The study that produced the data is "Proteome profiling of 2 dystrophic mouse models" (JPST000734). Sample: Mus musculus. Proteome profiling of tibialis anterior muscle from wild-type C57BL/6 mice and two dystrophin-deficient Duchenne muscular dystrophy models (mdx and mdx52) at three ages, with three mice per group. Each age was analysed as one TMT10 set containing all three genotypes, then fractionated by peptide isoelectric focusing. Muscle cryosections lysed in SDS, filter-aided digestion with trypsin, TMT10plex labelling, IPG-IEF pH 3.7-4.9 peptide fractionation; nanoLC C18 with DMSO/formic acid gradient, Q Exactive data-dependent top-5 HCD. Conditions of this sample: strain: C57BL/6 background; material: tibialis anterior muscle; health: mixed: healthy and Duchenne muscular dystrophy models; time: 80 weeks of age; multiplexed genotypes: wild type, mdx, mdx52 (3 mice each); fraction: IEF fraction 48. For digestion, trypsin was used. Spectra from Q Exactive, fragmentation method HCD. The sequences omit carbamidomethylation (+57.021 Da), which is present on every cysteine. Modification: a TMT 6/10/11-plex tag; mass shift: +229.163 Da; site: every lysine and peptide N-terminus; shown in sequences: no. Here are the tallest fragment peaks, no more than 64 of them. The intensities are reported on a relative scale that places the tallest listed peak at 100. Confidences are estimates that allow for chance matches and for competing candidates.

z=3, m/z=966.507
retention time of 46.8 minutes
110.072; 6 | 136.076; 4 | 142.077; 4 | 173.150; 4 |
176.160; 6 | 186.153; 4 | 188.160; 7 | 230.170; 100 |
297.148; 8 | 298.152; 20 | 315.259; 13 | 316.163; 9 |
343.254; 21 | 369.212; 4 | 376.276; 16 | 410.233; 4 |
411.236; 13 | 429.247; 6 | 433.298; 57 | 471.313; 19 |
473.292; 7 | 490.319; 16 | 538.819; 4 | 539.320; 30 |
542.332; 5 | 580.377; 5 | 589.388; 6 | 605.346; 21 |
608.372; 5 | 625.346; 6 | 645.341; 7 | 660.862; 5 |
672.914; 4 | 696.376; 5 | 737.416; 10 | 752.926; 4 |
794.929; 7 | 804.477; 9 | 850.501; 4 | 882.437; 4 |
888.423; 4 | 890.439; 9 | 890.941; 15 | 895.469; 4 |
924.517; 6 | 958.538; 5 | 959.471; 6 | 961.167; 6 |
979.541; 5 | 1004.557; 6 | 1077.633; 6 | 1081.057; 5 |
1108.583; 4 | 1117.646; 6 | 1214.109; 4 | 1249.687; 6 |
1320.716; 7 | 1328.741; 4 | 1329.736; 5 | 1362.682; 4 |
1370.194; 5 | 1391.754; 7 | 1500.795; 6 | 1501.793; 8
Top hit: IQHELEEAEERADIAESQVNK with an M+1 precursor, 90%
PTMs: only the fixed ones
Chemical formula: C117[13C]8H204N32[15N]2O44
Explained intensity: 47%
Residues whose order the peaks leave open: A8-E9, E10-D13, A15-E16, S17-Q18
Assigned peaks: imm H (110.072), cleaved tag (230.170), a1 (315.259), b1 (343.254), b4^2 (369.212), y1 (376.276), b2 (471.313), y2-17 (473.292), y2 (490.319), a3 (580.377), y3 (589.388), b3 (608.372), b4 (737.416), y12^2 (794.929), y5 (804.477), b5 (850.501), b13^2 (890.439), b13^2 iso1 (890.941), b6 (979.541), y7 (1004.557), b7 (1108.583), y8 (1117.646)